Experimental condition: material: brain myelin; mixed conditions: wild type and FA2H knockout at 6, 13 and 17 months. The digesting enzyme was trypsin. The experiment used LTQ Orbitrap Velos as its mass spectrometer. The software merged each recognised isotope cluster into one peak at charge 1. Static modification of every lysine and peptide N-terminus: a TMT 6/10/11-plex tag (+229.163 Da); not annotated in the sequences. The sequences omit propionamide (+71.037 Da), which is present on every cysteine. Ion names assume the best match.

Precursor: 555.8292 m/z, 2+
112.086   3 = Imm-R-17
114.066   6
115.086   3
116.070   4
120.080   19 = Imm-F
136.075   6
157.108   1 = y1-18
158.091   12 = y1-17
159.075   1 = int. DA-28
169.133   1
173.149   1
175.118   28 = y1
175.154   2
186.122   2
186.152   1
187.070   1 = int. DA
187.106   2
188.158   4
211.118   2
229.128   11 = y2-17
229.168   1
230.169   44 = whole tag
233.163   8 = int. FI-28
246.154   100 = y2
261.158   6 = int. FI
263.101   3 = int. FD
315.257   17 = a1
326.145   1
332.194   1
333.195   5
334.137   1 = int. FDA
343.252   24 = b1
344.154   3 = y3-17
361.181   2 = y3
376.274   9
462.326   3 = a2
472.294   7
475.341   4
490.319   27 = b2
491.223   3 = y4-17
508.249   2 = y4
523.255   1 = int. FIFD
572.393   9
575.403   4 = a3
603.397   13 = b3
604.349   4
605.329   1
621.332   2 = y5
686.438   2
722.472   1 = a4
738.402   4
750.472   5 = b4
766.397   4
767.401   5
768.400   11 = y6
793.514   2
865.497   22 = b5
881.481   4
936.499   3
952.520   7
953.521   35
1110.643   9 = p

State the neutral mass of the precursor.
Multiplying (m/z − 1.00728) by 2 gives a neutral mass of 1109.644 Da.

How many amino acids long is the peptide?
7 residues long.

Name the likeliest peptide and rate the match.
#1 IFIFDAR | very high